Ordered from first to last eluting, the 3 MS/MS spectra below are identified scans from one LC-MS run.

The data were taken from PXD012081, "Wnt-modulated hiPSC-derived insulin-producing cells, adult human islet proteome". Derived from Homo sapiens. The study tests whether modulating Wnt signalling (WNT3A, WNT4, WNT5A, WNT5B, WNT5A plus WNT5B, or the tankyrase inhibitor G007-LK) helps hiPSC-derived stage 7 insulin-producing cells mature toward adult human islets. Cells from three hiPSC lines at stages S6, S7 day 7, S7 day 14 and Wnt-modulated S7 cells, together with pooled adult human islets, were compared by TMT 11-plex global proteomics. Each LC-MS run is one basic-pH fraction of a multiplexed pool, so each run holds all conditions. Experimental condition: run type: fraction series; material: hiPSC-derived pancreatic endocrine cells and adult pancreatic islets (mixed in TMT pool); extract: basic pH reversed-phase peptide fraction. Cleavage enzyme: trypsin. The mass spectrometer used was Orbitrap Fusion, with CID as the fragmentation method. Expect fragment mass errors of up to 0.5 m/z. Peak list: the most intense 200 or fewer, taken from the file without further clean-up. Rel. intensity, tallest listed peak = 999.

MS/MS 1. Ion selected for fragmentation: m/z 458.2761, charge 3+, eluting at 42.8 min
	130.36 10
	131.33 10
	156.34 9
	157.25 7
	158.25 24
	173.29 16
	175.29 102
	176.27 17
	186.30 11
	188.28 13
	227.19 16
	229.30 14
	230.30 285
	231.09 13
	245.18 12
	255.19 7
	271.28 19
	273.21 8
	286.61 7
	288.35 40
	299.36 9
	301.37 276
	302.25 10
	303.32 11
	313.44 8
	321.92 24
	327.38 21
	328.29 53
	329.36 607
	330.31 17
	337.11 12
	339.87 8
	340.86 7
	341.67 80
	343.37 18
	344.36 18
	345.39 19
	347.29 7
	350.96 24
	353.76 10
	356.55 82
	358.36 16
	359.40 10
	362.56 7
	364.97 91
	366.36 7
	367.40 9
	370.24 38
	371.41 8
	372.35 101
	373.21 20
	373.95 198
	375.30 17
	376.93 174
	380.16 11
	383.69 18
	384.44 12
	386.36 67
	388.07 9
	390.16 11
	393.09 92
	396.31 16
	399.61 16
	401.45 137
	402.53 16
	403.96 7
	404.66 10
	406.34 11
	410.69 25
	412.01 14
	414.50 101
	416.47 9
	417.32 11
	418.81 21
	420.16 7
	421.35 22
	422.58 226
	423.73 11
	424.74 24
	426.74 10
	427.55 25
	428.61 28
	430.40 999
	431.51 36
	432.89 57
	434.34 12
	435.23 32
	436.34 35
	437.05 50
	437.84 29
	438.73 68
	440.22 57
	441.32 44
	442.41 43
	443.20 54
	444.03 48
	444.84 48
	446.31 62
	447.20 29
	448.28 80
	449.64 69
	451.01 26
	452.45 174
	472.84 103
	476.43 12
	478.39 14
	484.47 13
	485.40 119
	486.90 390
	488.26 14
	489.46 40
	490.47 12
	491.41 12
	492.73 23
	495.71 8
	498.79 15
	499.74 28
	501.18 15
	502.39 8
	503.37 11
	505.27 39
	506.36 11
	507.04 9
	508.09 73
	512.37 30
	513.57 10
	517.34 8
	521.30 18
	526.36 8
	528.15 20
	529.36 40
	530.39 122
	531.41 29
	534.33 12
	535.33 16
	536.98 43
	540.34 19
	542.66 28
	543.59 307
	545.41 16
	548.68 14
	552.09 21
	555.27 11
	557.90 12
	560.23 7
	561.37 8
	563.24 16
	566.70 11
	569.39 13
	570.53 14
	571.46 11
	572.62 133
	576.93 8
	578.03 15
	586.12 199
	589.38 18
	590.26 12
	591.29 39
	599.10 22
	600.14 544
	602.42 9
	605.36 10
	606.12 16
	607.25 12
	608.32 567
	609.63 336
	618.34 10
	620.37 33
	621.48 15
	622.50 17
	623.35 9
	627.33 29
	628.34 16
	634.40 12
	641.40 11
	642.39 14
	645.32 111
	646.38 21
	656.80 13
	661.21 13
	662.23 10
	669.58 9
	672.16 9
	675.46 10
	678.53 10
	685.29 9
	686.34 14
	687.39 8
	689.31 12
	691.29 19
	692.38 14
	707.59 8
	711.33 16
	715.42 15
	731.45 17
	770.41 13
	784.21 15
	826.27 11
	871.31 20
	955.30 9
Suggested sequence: (+229.16)-AALSRDEILR
Confidence: 99%
Formula: C56[13C]4H106N17[15N]O18; Bonds covered: 9 of 9; Taxon: Homo sapiens; Measured neutral mass: 1371.806 Da
Annotation: 175.29 [y1]; 288.35 [y2]; 301.37 [b1]; 364.97 [b5^2+]; 372.35 [b2]; 373.21 [b2 isotope]; 401.45 [y3]; 402.53 [y3 isotope]; 422.58 [b6^2+]; 444.84 [y7^2+]; 452.45 [p-H2O^3+]; 485.40 [b3]; 486.90 [b7^2+]; 530.39 [y4]; 531.41 [y4 isotope]; 536.98 [y9^2+]; 543.59 [b8^2+]; 572.62 [b4]; 600.14 [b9^2+]; 645.32 [y5]; 646.38 [y5 isotope]

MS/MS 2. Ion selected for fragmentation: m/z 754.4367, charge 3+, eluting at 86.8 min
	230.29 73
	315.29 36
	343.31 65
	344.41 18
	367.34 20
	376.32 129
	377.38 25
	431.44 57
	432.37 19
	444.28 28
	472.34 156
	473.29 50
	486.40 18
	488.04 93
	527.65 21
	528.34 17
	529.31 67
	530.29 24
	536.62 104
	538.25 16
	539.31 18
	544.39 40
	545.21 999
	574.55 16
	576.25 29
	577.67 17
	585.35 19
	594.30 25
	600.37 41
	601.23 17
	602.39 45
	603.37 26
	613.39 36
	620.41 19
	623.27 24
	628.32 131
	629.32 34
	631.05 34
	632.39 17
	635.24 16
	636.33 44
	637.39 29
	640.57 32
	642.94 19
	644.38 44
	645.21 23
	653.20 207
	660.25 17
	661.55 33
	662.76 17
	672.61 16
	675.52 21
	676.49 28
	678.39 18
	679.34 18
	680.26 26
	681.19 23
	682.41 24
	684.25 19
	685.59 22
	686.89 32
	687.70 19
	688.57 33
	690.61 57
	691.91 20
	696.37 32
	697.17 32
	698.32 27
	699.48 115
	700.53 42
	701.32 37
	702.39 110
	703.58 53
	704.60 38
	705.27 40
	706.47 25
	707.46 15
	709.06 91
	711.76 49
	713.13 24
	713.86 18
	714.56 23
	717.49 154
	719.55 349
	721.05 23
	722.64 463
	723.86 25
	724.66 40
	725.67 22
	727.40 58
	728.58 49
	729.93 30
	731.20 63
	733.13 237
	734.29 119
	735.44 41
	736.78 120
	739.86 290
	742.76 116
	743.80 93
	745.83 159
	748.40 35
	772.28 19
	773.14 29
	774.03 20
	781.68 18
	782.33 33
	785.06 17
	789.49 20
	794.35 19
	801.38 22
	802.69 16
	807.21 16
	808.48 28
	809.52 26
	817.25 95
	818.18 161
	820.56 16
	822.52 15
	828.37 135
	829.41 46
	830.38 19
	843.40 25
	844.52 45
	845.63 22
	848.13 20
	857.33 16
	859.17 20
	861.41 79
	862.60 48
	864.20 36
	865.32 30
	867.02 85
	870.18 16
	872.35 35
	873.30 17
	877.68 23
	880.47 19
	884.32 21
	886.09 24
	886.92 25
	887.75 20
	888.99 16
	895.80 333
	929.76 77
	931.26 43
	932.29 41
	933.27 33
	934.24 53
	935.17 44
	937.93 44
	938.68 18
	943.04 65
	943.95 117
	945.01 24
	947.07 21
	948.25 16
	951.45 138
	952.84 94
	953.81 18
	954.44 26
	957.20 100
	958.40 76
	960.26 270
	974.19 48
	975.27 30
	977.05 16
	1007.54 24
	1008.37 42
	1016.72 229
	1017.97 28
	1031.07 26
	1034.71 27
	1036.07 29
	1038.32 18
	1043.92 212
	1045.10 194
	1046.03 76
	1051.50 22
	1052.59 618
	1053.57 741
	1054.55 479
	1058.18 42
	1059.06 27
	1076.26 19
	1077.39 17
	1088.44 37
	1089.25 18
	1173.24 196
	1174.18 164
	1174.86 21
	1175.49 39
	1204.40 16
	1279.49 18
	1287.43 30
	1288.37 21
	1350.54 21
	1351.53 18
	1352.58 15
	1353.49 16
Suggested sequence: (+229.16)-LEGVAEETDNLQK(+229.16)K(+229.16)
Confidence: 99%
Formula: C90[13C]12H172N21[15N]3O32; Bonds covered: 9 of 13; Taxon: Homo sapiens; Measured neutral mass: 2260.288 Da
Annotation: 343.31 [b1]; 376.32 [y1]; 377.38 [y1 isotope]; 472.34 [b2]; 473.29 [b2 isotope]; 488.04 [y4^2+]; 529.31 [b3]; 530.29 [b3 isotope]; 545.21 [y10^3+ or y5^2+]; 628.32 [b4]; 629.32 [b4 isotope]; 653.20 [y7^2+]; 699.48 [b5]; 700.53 [b5 isotope]; 717.49 [y8^2+]; 817.25 [y10^2+]; 828.37 [b6]; 829.41 [b6 isotope]; 867.02 [y11^2+]; 895.80 [y12^2+]; 943.95 [b13^2+]; 960.26 [y13^2+]

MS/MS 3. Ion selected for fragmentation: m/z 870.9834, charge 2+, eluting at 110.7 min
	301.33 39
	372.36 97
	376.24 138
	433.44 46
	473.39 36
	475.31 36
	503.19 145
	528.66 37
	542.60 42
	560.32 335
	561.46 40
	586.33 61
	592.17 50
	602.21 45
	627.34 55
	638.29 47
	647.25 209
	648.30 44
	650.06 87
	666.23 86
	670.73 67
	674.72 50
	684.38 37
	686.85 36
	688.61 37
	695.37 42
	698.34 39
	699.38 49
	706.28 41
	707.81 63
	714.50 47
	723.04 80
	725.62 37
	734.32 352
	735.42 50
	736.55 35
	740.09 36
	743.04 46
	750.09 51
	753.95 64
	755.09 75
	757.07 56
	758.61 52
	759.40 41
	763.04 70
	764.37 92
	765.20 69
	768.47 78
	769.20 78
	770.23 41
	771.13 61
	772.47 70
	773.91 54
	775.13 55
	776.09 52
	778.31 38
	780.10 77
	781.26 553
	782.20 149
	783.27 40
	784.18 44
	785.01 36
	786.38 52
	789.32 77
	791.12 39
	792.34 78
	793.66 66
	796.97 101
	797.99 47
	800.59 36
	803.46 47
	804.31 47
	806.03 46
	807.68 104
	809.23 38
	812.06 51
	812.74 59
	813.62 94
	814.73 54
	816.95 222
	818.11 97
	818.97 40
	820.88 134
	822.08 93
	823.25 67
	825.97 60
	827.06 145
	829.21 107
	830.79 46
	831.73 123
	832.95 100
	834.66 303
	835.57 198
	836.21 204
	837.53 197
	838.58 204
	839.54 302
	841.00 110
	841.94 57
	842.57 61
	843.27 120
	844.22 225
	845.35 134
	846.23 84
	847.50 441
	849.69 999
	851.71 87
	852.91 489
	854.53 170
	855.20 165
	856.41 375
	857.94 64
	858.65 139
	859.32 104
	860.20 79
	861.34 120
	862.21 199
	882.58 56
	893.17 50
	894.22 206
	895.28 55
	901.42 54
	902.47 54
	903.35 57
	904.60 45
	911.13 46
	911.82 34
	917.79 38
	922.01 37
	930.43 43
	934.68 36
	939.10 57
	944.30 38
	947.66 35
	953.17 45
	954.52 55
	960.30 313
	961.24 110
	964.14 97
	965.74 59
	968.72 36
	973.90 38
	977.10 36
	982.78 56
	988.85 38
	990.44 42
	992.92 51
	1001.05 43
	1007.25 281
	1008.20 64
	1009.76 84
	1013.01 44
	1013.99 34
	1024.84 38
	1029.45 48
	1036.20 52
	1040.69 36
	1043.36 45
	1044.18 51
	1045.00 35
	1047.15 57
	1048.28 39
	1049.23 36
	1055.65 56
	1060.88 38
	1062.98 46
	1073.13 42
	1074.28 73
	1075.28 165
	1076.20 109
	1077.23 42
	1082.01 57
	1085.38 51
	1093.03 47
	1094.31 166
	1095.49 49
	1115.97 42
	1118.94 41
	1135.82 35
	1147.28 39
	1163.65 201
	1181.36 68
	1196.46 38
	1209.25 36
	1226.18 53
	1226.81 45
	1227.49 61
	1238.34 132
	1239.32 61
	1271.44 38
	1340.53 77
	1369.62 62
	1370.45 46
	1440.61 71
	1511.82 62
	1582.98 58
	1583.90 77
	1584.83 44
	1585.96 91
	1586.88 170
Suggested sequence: (+229.16)-AAMYDIISSPSK(+229.16)
Confidence: 99%
Formula: C72[13C]8H131N15[15N]2O23S; Bonds covered: 10 of 11; Taxon: Homo sapiens; Measured neutral mass: 1739.952 Da
Annotation: 376.24 [y1]; 503.19 [b3]; 560.32 [y3]; 561.46 [y3 isotope]; 647.25 [y4]; 666.23 [b4]; 734.32 [y5]; 735.42 [y5 isotope]; 781.26 [b5]; 782.20 [b5 isotope]; 847.50 [y6]; 894.22 [b6]; 895.28 [b6 isotope]; 960.30 [y7]; 961.24 [y7 isotope]; 1007.25 [b7]; 1008.20 [b7 isotope]; 1075.28 [y8]; 1076.20 [y8 isotope]; 1094.31 [b8]; 1095.49 [b8 isotope]; 1181.36 [b9]; 1238.34 [y9]; 1239.32 [y9 isotope]; 1369.62 [y10]; 1370.45 [y10 isotope]; 1440.61 [y11]